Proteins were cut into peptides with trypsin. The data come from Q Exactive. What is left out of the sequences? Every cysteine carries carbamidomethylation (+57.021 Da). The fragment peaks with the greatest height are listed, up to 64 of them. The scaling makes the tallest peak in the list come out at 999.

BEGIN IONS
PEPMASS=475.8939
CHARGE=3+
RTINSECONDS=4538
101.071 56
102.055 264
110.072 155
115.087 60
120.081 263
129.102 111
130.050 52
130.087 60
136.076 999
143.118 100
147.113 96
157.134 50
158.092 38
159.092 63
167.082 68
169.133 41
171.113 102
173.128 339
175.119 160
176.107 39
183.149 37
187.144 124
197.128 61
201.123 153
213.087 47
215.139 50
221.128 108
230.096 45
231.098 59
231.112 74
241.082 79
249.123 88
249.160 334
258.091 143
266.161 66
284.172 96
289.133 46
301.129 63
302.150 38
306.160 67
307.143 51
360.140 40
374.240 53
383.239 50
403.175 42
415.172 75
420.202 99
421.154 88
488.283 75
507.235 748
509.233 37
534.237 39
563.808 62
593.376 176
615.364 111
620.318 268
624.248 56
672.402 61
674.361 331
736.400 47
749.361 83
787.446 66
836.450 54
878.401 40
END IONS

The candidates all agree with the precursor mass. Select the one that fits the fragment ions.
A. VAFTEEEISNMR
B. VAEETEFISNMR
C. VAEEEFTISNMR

The answer is A, VAFTEEEISNMR. Matched b and y ions stand at 8 for A, 6 for B and 6 for C.

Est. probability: 0.99
Marked peaks: imm(E) at 102.055, imm(F) at 120.081, a2 at 143.118, y1-17 at 158.092, b2 at 171.113, y1 at 175.119, y2-17 at 289.133, y5-17^2 at 302.150, y2 at 306.160, int TEE at 360.140, y3-17 at 403.175, y3 at 420.202, y4 at 507.235, y5 at 620.318, y6 at 749.361, y7 at 878.401